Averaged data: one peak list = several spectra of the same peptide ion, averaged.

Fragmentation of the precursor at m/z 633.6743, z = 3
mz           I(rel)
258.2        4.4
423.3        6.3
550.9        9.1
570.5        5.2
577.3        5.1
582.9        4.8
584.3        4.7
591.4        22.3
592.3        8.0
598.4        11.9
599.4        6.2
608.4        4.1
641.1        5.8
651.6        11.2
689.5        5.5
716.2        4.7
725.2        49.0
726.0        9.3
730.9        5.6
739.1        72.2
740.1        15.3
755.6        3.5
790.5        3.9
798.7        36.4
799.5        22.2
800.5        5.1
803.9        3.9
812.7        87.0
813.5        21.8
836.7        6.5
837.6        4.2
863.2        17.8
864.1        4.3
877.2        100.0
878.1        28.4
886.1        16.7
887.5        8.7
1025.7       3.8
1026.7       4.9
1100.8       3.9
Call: ARLQESNPERVPVFEK
Match probability: 99%
PTMs: none
Theoretical neutral mass: 1898.0010 Da
Intensity explained: 55%
Source protein: Translationally-controlled tumor protein homolog (p23fy, Q10344)
Species: Schizosaccharomyces pombe
Fragment annotation: y2-H2O at 258.2, y3 at 423.3, y9++ at 550.9, b10++ at 591.4, b5 at 598.4, b5 13C at 599.4, b11++ at 641.1, y11++ at 651.6, b12++ at 689.5, y12++ at 716.2, b13++ at 739.1, b14++ at 812.7, y14++ at 836.7, b15++ at 877.2, b9 at 1025.7, y9 at 1100.8

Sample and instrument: Sample origin: Schizosaccharomyces pombe. For these spectra the fragmentation method was CID. Fragment tolerance: 0.5 m/z.